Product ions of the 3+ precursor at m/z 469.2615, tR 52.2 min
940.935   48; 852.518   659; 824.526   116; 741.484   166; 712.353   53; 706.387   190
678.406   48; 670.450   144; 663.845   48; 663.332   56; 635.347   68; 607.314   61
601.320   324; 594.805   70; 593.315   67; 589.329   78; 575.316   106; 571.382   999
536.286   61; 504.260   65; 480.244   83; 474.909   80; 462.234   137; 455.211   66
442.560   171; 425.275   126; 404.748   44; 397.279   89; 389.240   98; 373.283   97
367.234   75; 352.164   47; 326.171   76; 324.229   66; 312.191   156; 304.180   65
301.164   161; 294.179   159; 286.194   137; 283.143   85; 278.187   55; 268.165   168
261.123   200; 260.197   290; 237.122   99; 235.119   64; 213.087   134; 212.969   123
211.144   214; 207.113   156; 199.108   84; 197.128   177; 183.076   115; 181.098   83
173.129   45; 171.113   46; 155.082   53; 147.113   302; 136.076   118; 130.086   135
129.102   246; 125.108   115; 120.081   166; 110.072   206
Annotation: 110.072 imm(H) | 129.102 y1-H2O | 130.086 y1-NH3 | 147.113 y1 | 301.164 y5++ | 389.240 y3 | 504.260 y4 | 536.286 b5 | 589.329 y11++ | 601.320 y5 | 635.347 b6 | 706.387 b7
Likeliest peptide: LN[+0.9840]HVAVAVPDLEK, fairly high, 95%
PTMs: deamidation on N2; Calculated mass: 1404.7613 Da; Error: +1.0 ppm; Share of listed intensity explained: 22%; Backbone bonds with an ion: 8 of 12; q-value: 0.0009; Organism: Bos taurus; Neutral mass: 1404.763 Da

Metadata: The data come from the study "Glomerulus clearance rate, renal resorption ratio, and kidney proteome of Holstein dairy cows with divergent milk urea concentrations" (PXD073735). The sample is from Bos taurus. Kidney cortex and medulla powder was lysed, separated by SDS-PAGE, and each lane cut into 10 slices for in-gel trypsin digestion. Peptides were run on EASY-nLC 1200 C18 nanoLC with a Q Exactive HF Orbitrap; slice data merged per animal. The sample: strain: German Holstein; material: kidney cortex and medulla; medium: total mixed ration, 15% crude protein. Protease: trypsin. The peptides were measured on Q Exactive HF.